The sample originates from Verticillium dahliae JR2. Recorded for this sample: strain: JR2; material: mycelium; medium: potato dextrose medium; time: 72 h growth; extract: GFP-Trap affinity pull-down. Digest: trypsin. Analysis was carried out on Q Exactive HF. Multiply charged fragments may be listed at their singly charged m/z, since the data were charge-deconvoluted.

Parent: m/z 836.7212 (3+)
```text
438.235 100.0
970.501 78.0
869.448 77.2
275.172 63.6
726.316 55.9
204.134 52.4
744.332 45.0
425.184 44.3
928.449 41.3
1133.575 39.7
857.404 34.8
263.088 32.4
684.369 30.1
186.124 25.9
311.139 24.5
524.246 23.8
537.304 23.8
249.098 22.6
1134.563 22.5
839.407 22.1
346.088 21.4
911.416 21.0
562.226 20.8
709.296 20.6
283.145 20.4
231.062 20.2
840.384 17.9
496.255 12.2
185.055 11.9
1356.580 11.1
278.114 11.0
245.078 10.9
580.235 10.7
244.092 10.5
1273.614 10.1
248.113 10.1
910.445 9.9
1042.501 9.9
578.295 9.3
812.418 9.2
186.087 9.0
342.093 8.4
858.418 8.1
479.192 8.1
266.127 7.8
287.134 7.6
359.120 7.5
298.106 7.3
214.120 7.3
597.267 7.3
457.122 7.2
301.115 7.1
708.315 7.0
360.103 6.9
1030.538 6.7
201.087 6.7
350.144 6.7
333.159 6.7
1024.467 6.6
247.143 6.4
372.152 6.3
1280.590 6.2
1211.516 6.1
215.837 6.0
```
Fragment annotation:
y2: 204.134
y3: 275.172
y4: 438.235
y5: 537.304
y6: 684.369
y7: 812.418
y8: 869.448
y9: 970.501
y10: 1133.575
y11: 1280.590
b2: 266.127
b5: 597.267
b6: 744.332
b7: 857.404
b8: 928.449
b9: 1042.501
y2-H2O: 186.124
y12-CH4SO: 1273.614
b2-H2O: 248.113
b2-NH3: 249.098
b3-NH3: 350.144
b4-NH3: 479.192
b5-NH3: 580.235
b6-H2O: 726.316
b7-H2O: 839.407
b7-NH3: 840.384
b8-H2O: 910.445
b8-NH3: 911.416
b9-H2O: 1024.467
b11-NH3: 1211.516
int(AN): 186.087
int(NE): 244.092
int(FV): 247.143
int(TGQ): 287.134
int(NEG): 301.115
int(GQF): 333.159
int(ANEG): 372.152
Call: QHTETFIANEGM[Oxidation]YTGQFVYAGK, 99%
Monoisotopic mass: 2507.1427 Da | Precursor error: -0.4 ppm | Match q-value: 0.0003 | Protein's organism: Verticillium dahliae